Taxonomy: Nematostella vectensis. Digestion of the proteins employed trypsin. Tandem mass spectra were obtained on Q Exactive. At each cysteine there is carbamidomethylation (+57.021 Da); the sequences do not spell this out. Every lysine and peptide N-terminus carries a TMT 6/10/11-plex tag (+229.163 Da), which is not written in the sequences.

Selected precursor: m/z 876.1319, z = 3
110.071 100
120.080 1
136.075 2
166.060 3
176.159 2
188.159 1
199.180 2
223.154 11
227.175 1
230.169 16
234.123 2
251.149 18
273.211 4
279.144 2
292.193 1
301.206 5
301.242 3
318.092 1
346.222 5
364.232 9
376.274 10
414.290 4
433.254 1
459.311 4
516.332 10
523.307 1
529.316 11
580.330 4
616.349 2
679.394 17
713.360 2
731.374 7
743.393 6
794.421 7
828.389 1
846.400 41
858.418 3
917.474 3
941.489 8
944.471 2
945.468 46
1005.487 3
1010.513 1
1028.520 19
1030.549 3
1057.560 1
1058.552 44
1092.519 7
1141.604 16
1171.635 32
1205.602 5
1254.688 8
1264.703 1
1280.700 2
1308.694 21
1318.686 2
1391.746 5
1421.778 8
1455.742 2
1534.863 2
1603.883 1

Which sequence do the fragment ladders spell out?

Precursor m/z = 876.1319, charge = 3+, neutral mass = 2625.374 Da.

From the C-terminus, the y series, with water plus one proton (19.018) as its origin:
y1 376.274: +357.256 = K(+229.16)
y2 523.307: +147.033 = M(+15.99)
y3 580.330: +57.023 = G
y4 743.393: +163.063 = Y
y5 858.418: +115.025 = D
y6 1005.487: +147.069 = F
y7 1092.519: +87.032 = S
y8 1205.602: +113.083 = L/I
y9 1318.686: +113.084 = L/I
y10 1455.742: +137.056 = H
Going from the last y ion to the whole peptide (MH+): 1170.64 = an unresolved gap

b series read N-terminus first; origin at a proton (1.007):
b1 301.206: +300.199 = A with the terminal +229.16
b2 414.290: +113.084 = L/I
b3 529.316: +115.026 = D
b4 616.349: +87.033 = S
b5 731.374: +115.025 = D
b6 846.400: +115.026 = D
b7 945.468: +99.068 = V
b8 1058.552: +113.084 = L/I
b9 1171.635: +113.083 = L/I
b10 1308.694: +137.059 = H
b11 1421.778: +113.084 = L/I
b12 1534.863: +113.085 = L/I

Match: AIDSDDVIIHLISFDYGM(+15.99)K, calculated mass 2625.377 Da. Note that the steps do not separate L from I.

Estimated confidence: 99%
Fragment matches: 110.07: H immonium | 945.47: b7 | 1058.55: b8 | 846.40: b6 | 1171.64: b9 | 1308.69: b10 | 1028.52: y7-CH4SO | 251.15: int IH | 679.39: y4-CH4SO | 1141.60: y8-CH4SO | 230.17: tag ion | 223.15: int IH-CO | 529.32: b3 | 516.33: y3-CH4SO | 376.27: y1 | 364.23: int IIH | 1421.78: b11 | 941.49: y6-CH4SO | 1254.69: y9-CH4SO | 794.42: y5-CH4SO | 731.37: b5 | 1092.52: y7 | 743.39: y4 | 1205.60: y8 | 301.21: b1 | 1391.75: y10-CH4SO | 580.33: y3 | 273.21: a1 | 414.29: b2 | 459.31: y2-CH4SO | 858.42: y5 | 1005.49: y6 | 917.47: a7 | 1318.69: y9 | 1280.70: a10 | 1455.74: y10 | 136.08: Y immonium | 199.18: int II-CO | 1534.86: b12 | 713.36: b5-H2O | 616.35: b4 | 1603.88: b13-H2O | 523.31: y2 | 318.09: int DSD | 828.39: b6-H2O | 120.08: F immonium | 227.18: int II